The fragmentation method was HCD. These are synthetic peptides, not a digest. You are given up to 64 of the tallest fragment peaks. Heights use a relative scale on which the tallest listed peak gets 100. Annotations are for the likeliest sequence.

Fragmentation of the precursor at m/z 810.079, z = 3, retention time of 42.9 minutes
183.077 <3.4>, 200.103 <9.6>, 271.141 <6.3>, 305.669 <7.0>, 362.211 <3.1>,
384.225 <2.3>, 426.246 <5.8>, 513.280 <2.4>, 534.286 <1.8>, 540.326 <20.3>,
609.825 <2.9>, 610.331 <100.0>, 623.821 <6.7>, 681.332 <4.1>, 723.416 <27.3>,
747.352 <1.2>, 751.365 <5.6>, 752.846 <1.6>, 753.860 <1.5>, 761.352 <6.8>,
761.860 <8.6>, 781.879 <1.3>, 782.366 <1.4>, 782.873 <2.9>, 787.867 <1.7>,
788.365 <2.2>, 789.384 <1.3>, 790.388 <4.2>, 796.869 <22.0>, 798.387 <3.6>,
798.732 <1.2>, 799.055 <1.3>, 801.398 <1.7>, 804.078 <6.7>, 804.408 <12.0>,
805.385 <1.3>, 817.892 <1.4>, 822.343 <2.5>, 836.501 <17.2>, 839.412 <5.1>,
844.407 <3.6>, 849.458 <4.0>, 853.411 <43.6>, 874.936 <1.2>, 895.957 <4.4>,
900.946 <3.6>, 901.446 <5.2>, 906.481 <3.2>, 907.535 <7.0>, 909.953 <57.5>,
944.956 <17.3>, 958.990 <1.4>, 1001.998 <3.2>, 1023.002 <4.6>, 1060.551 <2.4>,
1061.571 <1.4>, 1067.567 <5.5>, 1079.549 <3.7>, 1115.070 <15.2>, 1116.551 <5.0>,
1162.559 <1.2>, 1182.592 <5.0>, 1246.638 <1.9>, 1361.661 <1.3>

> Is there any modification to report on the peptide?
Yes, the peptide is modified: carbamidomethylation on C14.

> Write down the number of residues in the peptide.
Residue count: 23.

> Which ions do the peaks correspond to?
426.246 [y4] | 513.280 [y5 +S] | 610.331 [y6 +P] | 305.669 [y6(2+)] | 723.416 [y7 +L] | 362.211 [y7(2+)] | 836.501 [y8 +L] | 907.535 [y9 +A] | 1067.567 [y10 +C[Carbamidomethyl]] | 534.286 [y10(2+)] | 1182.592 [y11 +D] | 790.388 [y15(2+)] | 944.956 [y18(2+) +PPD] | 1023.002 [y19(2+) +R] | 1079.549 [y20(2+) +L] | 1115.070 [y21(2+) +A] | 200.103 [b2 +AQ] | 271.141 [b3 +A] | 384.225 [b4 +L] | 540.326 [b5 +R] | 849.458 [b8 +PPD] | 906.481 [b9 +G] | 1060.551 [b11 +PG] | 1246.638 [b12 +W] | 623.821 [b12(2+)] | 1361.661 [b13 +D] | 681.332 [b13(2+)] | 761.352 [b14(2+) +C[Carbamidomethyl]] | 796.869 [b15(2+) +A] | 853.411 [b16(2+) +L] | 909.953 [b17(2+) +L] | 1001.998 [b19(2+) +PS] | 781.879 [y15-17(2+)] | 183.077 [b2-17] | 787.867 [b15-18(2+)] | 844.407 [b16-18(2+)] | 900.946 [b17-18(2+)] | 901.446 [b17-17(2+)] | 804.078 [parent-18(3+)] | 804.408 [parent-17(3+)] | 761.860 [b14(2+) iso1] | 788.365 [b15-18(2+) iso1]

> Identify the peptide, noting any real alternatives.
AQALRPPDGPGWDC[Carbamidomethyl]ALLPSPGPR (very high)

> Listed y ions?
y4, y5, y6, y7, y8, y9, y10, y11, y15, y18, y19, y20 and y21.

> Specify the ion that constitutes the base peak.
For m/z 610.331, the assignment is y6: the last 6 residues (PSPGPR), charge 1+.

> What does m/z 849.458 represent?
The peak at m/z 849.458 belongs to b8, i.e. the first 8 residues (AQALRPPD), charge 1+.

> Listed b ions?
b2, b3, b4, b5, b8, b9, b11, b12, b13, b14, b15, b16, b17 and b19.